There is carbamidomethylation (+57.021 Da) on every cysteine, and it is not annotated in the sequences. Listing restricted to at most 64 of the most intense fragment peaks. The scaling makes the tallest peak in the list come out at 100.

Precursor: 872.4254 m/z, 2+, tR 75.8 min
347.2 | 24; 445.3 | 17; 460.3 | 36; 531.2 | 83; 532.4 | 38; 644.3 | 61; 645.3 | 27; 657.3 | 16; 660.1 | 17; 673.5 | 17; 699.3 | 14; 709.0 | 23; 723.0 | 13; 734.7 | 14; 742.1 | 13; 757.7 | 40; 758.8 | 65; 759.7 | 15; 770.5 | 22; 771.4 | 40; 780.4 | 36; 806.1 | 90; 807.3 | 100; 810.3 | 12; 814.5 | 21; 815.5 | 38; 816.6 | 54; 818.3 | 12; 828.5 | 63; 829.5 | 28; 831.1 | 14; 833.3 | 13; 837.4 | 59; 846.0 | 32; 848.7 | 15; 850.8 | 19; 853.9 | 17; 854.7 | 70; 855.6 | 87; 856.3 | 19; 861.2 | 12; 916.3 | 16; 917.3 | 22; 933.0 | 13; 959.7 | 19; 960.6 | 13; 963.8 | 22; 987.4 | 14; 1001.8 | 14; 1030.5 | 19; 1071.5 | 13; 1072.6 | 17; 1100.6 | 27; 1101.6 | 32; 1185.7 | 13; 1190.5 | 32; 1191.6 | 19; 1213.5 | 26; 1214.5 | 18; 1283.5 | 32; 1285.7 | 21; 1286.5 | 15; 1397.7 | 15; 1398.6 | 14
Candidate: DFYQCAMALLALGDR (prob. 0.99)
Precursor error: +13.9 ppm
Share of listed intensity explained: 35%
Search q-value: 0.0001
Stretches of unproven order: D1-Y3, G13-R15
What each peak is: 347.2 is y3; 460.3 is y4; 531.2 is y5; 532.4 is y5 iso1; 644.3 is y6; 645.3 is y6 iso1; 660.1 is y12²⁺; 757.7 is y7; 828.5 is y8; 829.5 is y8 iso1; 916.3 is b7; 959.7 is y9; 960.6 is y9 iso1; 987.4 is b8; 1030.5 is y10; 1100.6 is b9; 1190.5 is y11; 1191.6 is y11 iso1; 1213.5 is b10; 1214.5 is b10 iso1; 1397.7 is b12; 1398.6 is b12 iso1

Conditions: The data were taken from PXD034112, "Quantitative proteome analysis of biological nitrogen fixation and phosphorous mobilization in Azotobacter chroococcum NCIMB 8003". Sample conditions: organism: Azotobacter chroococcum; strain: NCIMB 8003; material: cells. Peptides were generated by digestion with trypsin. Fragmentation by CID; spectra measured on Orbitrap Fusion. Fragment tolerance: 0.5 m/z.